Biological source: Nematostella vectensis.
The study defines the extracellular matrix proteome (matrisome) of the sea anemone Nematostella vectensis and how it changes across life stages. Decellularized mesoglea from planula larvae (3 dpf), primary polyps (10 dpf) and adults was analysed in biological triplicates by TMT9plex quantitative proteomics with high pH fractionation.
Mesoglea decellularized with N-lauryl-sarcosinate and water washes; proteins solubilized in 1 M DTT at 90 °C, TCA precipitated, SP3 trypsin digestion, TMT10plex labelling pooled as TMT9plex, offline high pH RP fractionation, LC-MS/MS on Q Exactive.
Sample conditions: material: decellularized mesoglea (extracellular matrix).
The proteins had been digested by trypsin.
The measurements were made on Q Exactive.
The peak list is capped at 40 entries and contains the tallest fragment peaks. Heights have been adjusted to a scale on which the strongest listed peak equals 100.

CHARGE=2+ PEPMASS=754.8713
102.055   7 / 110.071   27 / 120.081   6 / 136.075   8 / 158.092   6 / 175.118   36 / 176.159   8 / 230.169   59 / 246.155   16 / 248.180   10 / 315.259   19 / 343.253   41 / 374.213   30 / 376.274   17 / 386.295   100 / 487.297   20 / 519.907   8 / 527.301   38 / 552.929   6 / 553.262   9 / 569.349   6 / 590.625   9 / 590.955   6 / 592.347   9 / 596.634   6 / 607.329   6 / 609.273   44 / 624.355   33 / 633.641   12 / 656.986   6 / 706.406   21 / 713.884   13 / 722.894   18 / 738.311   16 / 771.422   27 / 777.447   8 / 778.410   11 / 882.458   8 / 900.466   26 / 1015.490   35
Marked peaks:
102.055: imm. E
110.071: imm. H
120.081: imm. F
158.092: y1-NH3
175.118: y1
230.169: intact tag
246.155: y2
315.259: a1
343.253: b1
374.213: y3
487.297: y4
607.329: y5-NH3
609.273: b3
624.355: y5
738.311: b4
771.422: y6
882.458: y7-H2O
900.466: y7
1015.490: y8
First choice: (tmt)-IC(triox)DEFHIQAR
Probability: 90%
Mass error: -0.8 ppm; Bond coverage: 9 of 9; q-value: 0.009; Observed mass: 1507.728 Da; Order taken from the database: none